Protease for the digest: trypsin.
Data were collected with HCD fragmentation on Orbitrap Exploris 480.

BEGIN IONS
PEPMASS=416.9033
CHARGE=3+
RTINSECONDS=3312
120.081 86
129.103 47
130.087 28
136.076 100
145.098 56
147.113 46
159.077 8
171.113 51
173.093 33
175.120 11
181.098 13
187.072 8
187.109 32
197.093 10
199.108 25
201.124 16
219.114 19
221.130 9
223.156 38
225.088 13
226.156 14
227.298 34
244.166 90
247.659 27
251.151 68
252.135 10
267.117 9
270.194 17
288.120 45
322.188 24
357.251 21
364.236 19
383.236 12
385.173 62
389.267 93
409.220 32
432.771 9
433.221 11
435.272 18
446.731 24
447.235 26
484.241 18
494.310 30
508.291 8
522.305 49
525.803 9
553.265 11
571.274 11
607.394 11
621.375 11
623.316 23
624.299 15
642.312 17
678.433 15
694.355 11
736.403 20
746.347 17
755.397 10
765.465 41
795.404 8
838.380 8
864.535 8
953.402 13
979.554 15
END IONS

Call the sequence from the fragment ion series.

The precursor is at m/z 416.9033, its charge is 3+, and its neutral mass is 1247.688 Da.

y fragments, read from the C-terminus, starting with one water and one proton (19.018):
y1 147.113: +128.095 = K
y2 244.166: +97.053 = P
y3 357.251: +113.085 = L/I
y4 494.310: +137.059 = H
y5 607.394: +113.084 = L/I
y6 678.433: +71.039 = A
y7 765.465: +87.032 = S
y8 864.535: +99.070 = V
y9 979.554: +115.019 = D
The whole peptide (MH+) lies 269.14 above the last y ion, matching a gap (residues unknown)

b series, read from the N-terminus, starting from a proton (1.007):
b2 199.108: +198.101 = a gap (could be P + T, in either order)
b 385.173: +186.065 = a gap (could be W, or A + D, or E + G, in either order)
b 484.241: +99.068 = V
b 571.274: +87.033 = S
b 642.312: +71.038 = A
b 755.397: +113.085 = L/I

Between the cleavages of b 199.108 and y 979.554, by the precursor mass: 71.04 = A

Together the steps give {198.101}ADVSALHLPK, with each open stretch written as its mass. Mass does not tell L from I, so L stands for either.

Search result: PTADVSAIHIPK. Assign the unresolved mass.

The gap of 198.101 is PT, calculated 198.100.
The peptide's calculated mass is 1247.687 Da.

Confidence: firm, 99%
Assignments:
y1-H2O: 129.103
y1-NH3: 130.087
y1: 147.113
a2: 171.113
b2-H2O: 181.098
b2: 199.108
y2-H2O: 226.156
y2: 244.166
y4^2: 247.659
b3-H2O: 252.135
internal TAD: 288.120
internal AIH: 322.188
y3: 357.251
internal IHI: 364.236
y7^2: 383.236
b4: 385.173
internal SAIH: 409.220
y8^2: 432.771
internal AIHI: 435.272
b9^2: 446.731
b9^2 13C: 447.235
b5: 484.241
y4: 494.310
y10^2: 525.803
b6-H2O: 553.265
b6: 571.274
y5: 607.394
b7-H2O: 624.299
b7: 642.312
y6: 678.433
b8: 755.397
y7: 765.465
y8: 864.535
y9: 979.554